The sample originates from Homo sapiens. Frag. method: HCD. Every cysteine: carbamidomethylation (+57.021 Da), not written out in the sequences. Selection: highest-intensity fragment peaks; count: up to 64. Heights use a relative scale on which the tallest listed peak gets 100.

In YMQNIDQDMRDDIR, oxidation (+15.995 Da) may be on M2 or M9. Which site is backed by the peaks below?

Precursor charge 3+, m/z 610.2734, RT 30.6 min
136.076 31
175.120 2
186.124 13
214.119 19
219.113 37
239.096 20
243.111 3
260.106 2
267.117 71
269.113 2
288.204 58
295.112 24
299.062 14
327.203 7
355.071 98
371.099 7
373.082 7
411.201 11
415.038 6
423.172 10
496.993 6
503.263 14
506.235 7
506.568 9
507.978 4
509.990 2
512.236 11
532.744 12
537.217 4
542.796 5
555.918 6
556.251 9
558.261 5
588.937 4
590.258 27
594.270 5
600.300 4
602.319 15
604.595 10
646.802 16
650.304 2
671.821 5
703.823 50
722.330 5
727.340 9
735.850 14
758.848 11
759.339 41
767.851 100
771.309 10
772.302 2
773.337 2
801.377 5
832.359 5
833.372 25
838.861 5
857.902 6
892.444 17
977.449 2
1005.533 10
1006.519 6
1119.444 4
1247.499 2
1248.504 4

The ions y9++ at 590.258, y11++ at 703.823 and y12++ at 767.851 fit M9 and not M2. Modified at M9: YMQNIDQDM(ox)RDDIR.

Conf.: confident, 99%
Fragment annotation: 175.120 (y1), 288.204 (y2), 411.201 (y6++), 532.744 (y8++), 590.258 (y9++), 646.802 (y10++), 703.823 (y11++), 767.851 (y12++), 512.236 (y12+++), 833.372 (y13++), 555.918 (y13+++), 295.112 (b2), 423.172 (b3), 537.217 (b4), 650.304 (b5), 771.309 (b12++), 558.261 (y9-CH4SO++), 671.821 (y11-CH4SO++), 735.850 (y12-CH4SO++), 758.848 (y12-H2O++), 759.339 (y12-NH3++), 801.377 (y13-CH4SO++), 267.117 (a2), 588.937 (precursor-CH4SO+++), 604.595 (precursor-NH3+++), 243.111 (int(QN)), 260.106 (int(MQ)), 136.076 (immonium Y), 556.251 (y13+++ M+1)